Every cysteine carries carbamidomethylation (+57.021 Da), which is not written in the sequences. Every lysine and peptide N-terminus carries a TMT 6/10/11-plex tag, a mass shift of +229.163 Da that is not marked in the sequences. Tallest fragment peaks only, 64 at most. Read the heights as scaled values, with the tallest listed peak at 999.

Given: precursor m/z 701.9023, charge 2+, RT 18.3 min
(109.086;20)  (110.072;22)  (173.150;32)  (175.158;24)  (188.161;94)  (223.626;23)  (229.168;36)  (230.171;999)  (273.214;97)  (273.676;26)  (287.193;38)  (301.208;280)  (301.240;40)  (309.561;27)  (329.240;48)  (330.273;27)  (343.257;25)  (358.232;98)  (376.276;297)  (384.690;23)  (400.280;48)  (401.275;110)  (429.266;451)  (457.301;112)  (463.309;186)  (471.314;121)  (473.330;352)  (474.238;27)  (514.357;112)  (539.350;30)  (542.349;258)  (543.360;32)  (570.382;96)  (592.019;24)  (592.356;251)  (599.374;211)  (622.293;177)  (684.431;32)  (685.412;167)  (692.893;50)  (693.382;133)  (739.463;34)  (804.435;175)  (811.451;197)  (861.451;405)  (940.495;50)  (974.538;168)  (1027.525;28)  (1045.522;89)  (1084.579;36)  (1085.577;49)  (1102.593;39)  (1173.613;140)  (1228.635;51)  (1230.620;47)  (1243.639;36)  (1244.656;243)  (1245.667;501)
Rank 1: AQLGPDESK, 99%
Modified residues: only the fixed ones
Molecular formula: C55[13C]8H105N13[15N]2O20
Theoretical neutral mass: 1401.7869 Da
Precursor error: +2.2 ppm
Intensity explained: 61%
Bonds covered: 7 of 8
From protein: Histidine--tRNA ligase, cytoplasmic (HARS1, P12081)
Assignments: 376.276 y1 | 463.309 y2 | 592.356 y3 | 804.435 y5 | 861.451 y6 | 974.538 y7 | 1102.593 y8 | 301.208 b1 | 429.266 b2 | 542.349 b3 | 599.374 b4 | 811.451 b6 | 940.495 b7 | 1027.525 b8 | 1084.579 y8-H2O | 1085.577 y8-NH3 | 273.214 a1 | 401.275 a2 | 514.357 a3 | 692.893 precursor-H2O 2+ | 693.382 precursor-NH3 2+ | 230.171 intact tag

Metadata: The sample material stems from Homo sapiens. Experimental condition: run type: fraction series; material: synovial tissue; mixed groups: rheumatoid arthritis pools and osteoarthritis pools; extract: high pH reversed-phase peptide fraction. The proteins were cleaved with trypsin. Fragmentation was carried out by HCD, with Q Exactive as the instrument.